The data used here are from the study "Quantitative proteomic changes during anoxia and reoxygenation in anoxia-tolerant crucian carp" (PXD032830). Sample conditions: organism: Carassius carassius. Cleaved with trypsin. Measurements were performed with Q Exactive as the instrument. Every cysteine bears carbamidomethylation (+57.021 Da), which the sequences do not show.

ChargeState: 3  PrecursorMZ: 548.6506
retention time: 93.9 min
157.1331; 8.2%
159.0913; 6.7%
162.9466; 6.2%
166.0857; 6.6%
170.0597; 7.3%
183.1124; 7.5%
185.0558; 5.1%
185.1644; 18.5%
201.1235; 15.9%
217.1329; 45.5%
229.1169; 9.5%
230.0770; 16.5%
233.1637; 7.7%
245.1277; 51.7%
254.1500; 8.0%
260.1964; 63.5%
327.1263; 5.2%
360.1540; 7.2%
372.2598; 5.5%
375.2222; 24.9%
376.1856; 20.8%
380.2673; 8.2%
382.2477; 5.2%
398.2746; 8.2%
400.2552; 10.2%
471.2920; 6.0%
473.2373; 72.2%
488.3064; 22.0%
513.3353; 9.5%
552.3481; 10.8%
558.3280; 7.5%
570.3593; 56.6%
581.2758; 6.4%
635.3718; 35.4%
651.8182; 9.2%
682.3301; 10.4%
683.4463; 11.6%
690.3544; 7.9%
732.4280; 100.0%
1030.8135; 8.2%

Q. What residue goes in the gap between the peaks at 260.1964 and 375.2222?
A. The separation is 115.0258, consistent with aspartate (D) at residue mass 115.0269.

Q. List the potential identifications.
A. GIKVTAINDPFIDLK, 0.99

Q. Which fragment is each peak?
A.
int VT-H2O: 183.1124
int VT: 201.1235
int PF-CO: 217.1329
int ID: 229.1169
int ND: 230.0770
int PF: 245.1277
y2: 260.1964
int NDP: 327.1263
int DPF: 360.1540
y3: 375.2222
int FID: 376.1856
b4-H2O: 380.2673
b4: 398.2746
int KVTA: 400.2552
int DPFI: 473.2373
y4: 488.3064
b6-H2O: 552.3481
b6: 570.3593
y5: 635.3718
b7: 683.4463
y6: 732.4280

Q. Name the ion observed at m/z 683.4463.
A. The peak at m/z 683.4463 belongs to b7, i.e. the first 7 residues (GIKVTAI), charge 1+.

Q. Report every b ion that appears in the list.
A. b4, b6 and b7.

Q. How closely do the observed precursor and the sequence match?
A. The m/z should be 548.6504 in theory, so the error is +0.3 ppm.

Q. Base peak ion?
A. You are looking at y6 at m/z 732.4280, which corresponds to the last 6 residues (PFIDLK), charge 1+.